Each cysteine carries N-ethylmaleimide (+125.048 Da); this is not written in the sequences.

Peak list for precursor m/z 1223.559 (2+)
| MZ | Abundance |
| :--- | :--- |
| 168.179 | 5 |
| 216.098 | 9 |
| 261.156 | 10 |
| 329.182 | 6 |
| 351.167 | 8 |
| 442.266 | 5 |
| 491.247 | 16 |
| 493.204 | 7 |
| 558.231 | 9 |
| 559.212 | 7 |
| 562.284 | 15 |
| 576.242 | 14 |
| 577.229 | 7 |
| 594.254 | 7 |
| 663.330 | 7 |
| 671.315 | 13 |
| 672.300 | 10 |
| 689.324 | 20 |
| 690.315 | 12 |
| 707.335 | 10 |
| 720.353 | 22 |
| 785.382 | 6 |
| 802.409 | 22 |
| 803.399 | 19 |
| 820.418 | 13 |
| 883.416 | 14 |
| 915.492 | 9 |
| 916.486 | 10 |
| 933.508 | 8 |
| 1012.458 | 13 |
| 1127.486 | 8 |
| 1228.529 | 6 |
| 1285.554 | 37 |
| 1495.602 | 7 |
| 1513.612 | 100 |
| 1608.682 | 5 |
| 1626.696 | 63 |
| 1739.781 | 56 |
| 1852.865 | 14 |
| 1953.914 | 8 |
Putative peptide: SAGYNTLLICGTDEYGTATENK [secure, 99%]
Molecular formula: C104H160N26O40S | Calculated mass: 2445.1006 Da | Intensity explained: 91% | Bonds covered: 16 of 21 | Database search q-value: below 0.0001 | Protein match: Methionine--tRNA ligase, cytoplasmic (MetRS, A1ZBE9) | Organism: Drosophila melanogaster | Residues the ladder does not order: S1-G3, Y4-N5, T19-E20, N21-K22
Ion assignments:
216.098 b3+
261.156 y2+
329.182 int(NTL)
442.266 int(NTLL)
491.247 y4+
493.204 b5+
562.284 y5+
576.242 b6-H2O+
577.229 b6-NH3+
594.254 b6+
663.330 y6+
689.324 b7-H2O+
690.315 b7-NH3+
707.335 b7+
720.353 y7+
802.409 b8-H2O+
803.399 b8-NH3+
820.418 b8+
883.416 y8+
915.492 b9-H2O+
916.486 b9-NH3+
933.508 b9+
1012.458 y9+
1127.486 y10+
1228.529 y11+
1285.554 y12+
1495.602 y13-H2O+
1513.612 y13+
1608.682 y14-H2O+
1626.696 y14+
1739.781 y15+
1852.865 y16+
1953.914 y17+

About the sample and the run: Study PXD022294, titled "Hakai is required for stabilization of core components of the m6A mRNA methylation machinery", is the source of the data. Biological source: Drosophila melanogaster. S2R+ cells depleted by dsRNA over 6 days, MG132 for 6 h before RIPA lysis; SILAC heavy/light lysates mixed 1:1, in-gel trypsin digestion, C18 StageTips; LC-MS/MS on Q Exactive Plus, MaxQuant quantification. Experimental condition: strain: S2R+; material: cells; genotype: control knockdown (lacZ dsRNA). The proteins were cleaved with trypsin. Instrument = Q Exactive Plus; fragmentation = HCD.